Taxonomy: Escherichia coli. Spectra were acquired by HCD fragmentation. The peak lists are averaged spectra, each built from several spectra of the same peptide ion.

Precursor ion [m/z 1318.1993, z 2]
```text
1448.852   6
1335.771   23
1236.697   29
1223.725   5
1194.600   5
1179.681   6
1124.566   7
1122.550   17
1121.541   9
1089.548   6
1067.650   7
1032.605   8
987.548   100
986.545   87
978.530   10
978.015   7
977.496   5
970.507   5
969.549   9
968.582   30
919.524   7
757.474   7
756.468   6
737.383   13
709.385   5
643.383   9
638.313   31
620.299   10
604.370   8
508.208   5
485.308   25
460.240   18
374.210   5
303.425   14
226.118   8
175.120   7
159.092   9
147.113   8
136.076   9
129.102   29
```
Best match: EALGC[Carbamidomethyl]REQDKIVGFLYLGTPQLK (firm)
Modified residues: carbamidomethylation on C5
Formula: C118H191N31O35S
Calculated monoisotopic mass: 2634.3840 Da
Explained intensity: 28%
Backbone bonds with an ion: 11 of 22
Order not fixed by the main ion series: E1-K10, G18-T19, Q21-L22
Ions assigned: 1236.697 -> y11; 129.102 -> y1-H2O; 485.308 -> y4; 1335.771 -> y12; 643.383 -> y6; 136.076 -> immonium Y; 1032.605 -> y9; 147.113 -> y1; 1124.566 -> b20(2+); 919.524 -> y8; 1179.681 -> y10; 756.468 -> y7; 1448.852 -> y13